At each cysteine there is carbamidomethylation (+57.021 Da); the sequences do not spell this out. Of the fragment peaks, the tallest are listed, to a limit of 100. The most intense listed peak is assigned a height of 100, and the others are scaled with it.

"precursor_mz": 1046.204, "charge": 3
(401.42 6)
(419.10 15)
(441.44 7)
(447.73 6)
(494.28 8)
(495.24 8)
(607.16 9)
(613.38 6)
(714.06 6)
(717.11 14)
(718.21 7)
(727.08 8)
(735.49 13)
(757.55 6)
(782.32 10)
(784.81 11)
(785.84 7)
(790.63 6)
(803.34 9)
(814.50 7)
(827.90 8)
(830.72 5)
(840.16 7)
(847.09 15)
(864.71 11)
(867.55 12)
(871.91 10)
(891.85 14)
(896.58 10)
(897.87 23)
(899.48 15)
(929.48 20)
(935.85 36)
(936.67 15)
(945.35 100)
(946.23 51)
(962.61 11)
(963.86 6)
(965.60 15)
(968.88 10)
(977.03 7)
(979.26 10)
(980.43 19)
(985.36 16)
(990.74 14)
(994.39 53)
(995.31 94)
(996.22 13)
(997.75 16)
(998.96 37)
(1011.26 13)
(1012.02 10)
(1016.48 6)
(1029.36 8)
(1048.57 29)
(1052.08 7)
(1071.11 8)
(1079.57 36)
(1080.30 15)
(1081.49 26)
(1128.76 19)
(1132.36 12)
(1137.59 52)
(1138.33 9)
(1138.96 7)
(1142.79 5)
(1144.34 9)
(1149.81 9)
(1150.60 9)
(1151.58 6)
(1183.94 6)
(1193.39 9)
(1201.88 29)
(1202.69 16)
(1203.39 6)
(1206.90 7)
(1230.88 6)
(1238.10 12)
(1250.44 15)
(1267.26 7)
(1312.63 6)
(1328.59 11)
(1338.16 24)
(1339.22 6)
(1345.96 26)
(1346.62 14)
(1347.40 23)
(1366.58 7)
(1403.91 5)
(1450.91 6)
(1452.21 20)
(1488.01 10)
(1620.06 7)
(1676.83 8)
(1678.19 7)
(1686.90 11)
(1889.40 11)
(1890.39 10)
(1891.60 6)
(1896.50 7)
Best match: YAVICQEN(deam)GLVPIVEPEILVDGSHDIQK
Probability: 0.99
Not ruled out: n/a
Chemical formula: C139H222N34O46S; Theoretical neutral mass: 3135.5798 Da; Intensity explained: 29%; Backbone bonds with an ion: 13 of 27; Order not shown by the fragments: Y1-A2, V3-I4, G9-L10, P16-V20, D21-K28
Peaks accounted for:
- 607.16: b5
- 735.49: b6
- 790.63: y14++
- 840.16: y15++
- 896.58: y16++
- 899.48: y8
- 945.35: y17++
- 979.26: b8
- 980.43: y9-H2O
- 994.39: y18++
- 1079.57: y20++
- 1137.59: y21++
- 1201.88: y22++
- 1328.59: b12-NH3
- 1345.96: y24++
- 1450.91: y13
- 1452.21: y26++
- 1686.90: b15

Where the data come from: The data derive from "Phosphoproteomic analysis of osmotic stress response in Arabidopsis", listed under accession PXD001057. This sample is of Arabidopsis thaliana origin. The sample: strain: Columbia-0; genotype: wild type; time: 10 d growth, 5 min treatment; medium: modified Murashige and Skoog liquid medium with 1% sucrose; extract: soluble fraction, phosphopeptides enriched by TiO2; fraction: SCX fraction 8. For these measurements the instrument was LTQ Orbitrap. Fragment masses are of low resolution, good to about 0.5 m/z.